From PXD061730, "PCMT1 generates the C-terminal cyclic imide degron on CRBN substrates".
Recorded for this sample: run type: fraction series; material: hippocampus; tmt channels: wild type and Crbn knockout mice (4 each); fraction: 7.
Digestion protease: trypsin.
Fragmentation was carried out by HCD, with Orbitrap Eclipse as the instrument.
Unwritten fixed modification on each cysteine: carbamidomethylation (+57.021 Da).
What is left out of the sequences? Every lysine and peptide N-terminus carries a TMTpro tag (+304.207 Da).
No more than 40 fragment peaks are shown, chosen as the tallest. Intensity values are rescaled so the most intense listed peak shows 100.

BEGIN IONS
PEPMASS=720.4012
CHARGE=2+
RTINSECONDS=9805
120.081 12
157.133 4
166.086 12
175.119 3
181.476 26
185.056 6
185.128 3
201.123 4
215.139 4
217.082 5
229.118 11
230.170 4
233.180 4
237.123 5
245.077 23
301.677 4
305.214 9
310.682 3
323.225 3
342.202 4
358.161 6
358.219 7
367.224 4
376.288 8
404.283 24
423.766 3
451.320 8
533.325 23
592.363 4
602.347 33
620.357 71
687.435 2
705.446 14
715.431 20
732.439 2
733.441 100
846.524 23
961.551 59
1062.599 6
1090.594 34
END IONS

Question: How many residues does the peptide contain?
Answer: It has 10 residues.

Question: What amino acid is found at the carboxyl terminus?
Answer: F (phenylalanine).

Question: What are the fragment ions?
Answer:
166.086 → y1
237.123 → y2
404.283 → b1
533.325 → b2
620.357 → b3
733.441 → b4
846.524 → b5
961.551 → b6
1090.594 → b7
602.347 → b3-H2O
715.431 → b4-H2O
376.288 → a1
592.363 → a3
705.446 → a4
1062.599 → a7
157.133 → int. LA-CO
185.128 → int. LA
201.123 → int. SL
217.082 → int. ES
229.118 → int. LD
245.077 → int. DE
342.202 → int. LLD
358.161 → int. LDE
120.081 → imm F
305.214 → cleaved tag

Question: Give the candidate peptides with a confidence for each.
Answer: VESLLDELAF, very strong

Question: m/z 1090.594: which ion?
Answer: For m/z 1090.594, the assignment is b7: the first 7 residues (VESLLDE), charge 1+.

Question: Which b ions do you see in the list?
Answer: b1, b2, b3, b4, b5, b6 and b7.

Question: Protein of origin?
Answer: Alpha-internexin (INA, Q16352, Homo sapiens), residues 217 to 226 (shared; other genes: 1).

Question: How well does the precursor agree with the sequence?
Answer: The m/z calculates to 720.4013, so the error is -0.1 ppm.